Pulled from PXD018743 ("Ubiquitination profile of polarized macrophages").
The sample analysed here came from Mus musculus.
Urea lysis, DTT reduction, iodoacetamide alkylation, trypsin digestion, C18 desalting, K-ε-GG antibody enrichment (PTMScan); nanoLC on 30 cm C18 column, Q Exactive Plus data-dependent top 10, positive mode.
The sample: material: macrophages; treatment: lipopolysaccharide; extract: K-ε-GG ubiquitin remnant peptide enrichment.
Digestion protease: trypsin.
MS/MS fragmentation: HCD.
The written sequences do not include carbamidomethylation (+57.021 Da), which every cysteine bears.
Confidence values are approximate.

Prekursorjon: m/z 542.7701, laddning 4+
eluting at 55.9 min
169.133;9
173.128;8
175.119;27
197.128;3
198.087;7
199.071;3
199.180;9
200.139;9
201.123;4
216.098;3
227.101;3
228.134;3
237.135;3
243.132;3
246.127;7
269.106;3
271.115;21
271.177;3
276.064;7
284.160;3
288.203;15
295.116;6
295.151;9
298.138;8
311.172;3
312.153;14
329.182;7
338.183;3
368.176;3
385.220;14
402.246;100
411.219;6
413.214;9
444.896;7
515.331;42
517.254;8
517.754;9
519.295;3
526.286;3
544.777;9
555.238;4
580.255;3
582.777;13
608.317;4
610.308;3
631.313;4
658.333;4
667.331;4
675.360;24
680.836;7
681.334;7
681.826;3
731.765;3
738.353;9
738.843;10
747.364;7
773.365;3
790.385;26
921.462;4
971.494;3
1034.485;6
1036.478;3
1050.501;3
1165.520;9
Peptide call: QSIEDK[GG]VHMPVDCINIR, 99%
Chemical formula: C90H150N28O30S2
Intensity explained: 75%
Cleavages seen: 8 of 16
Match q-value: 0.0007
Protein match: Pleckstrin homology domain-containing family B member 2 (Plekhb2, Q9QZC7)
Position in protein: 41-57
Organism: Mus musculus
Measured neutral mass: 2167.051 Da
Residues whose order the peaks leave open: Q1-S2, E4-V11
Interpreted peaks: 169.13 -> internal PV-CO; 173.13 -> internal SI-CO; 175.12 -> y1; 197.13 -> internal PV; 198.09 -> b2-H2O; 199.07 -> b2-NH3; 200.14 -> internal IN-CO; 201.12 -> internal SI; 216.10 -> b2; 228.13 -> internal IN; 237.14 -> internal VH; 243.13 -> internal IE; 269.11 -> internal HM; 271.18 -> y2-NH3; 276.06 -> internal DC; 288.20 -> y2; 311.17 -> b3-H2O; 312.15 -> b3-NH3; 329.18 -> b3; 338.18 -> y5^2+; 368.18 -> internal VHM; 385.22 -> y3-NH3; 402.25 -> y3; 515.33 -> y4; 517.25 -> b8-H2O^2+; 517.75 -> b8-H2O^2+ 13C; 555.24 -> b5-H2O; 582.78 -> b9-H2O^2+; 610.31 -> internal K[GG]VHM; 658.33 -> y5-NH3; 675.36 -> y5; 680.84 -> b11-H2O^2+; 681.33 -> b11-NH3^2+; 738.35 -> b12-H2O^2+; 738.84 -> b12-NH3^2+; 773.37 -> y6-NH3; 790.39 -> y6; 1034.49 -> b8-NH3; 1165.52 -> b9-NH3